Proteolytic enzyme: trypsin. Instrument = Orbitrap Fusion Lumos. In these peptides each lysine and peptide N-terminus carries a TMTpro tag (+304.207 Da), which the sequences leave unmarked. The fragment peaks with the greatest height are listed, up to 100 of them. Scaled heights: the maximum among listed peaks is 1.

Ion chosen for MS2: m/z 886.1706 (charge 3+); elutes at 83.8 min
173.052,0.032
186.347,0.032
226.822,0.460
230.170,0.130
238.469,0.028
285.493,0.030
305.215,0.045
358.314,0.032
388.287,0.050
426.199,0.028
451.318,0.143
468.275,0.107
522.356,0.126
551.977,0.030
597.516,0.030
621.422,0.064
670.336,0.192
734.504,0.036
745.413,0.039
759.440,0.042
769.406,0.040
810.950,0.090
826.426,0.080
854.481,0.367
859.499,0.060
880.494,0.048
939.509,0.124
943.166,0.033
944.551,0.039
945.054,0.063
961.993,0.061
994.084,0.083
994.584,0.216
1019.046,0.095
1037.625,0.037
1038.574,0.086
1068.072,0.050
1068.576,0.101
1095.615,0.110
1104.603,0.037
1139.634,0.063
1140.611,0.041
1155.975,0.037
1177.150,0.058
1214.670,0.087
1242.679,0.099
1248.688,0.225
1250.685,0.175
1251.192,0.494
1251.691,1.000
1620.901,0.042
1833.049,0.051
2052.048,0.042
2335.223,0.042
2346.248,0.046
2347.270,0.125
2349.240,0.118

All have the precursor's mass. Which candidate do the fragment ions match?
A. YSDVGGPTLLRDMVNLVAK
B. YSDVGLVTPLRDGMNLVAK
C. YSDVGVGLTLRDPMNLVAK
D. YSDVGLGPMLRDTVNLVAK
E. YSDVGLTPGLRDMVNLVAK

B, YSDVGLVTPLRDGMNLVAK. Matching b and y ions: 12 for A, 19 for B, 13 for C, 14 for D and 14 for E.

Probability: 0.99
Interpreted peaks: 305.215 (cleaved tag), 451.318 (y(1)), 468.275 (b(1)), 522.356 (y(2)), 621.422 (y(3)), 670.336 (b(3)), 734.504 (y(4)), 759.440 (y(11) 2+), 769.406 (b(4)), 810.950 (b(12) 2+), 826.426 (b(5)), 859.499 (y(13) 2+), 880.494 (precursor-NH3 3+), 939.509 (b(6)), 944.551 (y(15) 2+), 945.054 (y(15) 2+ iso1), 961.993 (b(15) 2+), 994.084 (y(16) 2+), 1038.574 (b(7)), 1068.072 (b(17) 2+), 1068.576 (b(17) 2+ iso1), 1139.634 (b(8)), 1620.901 (b(12))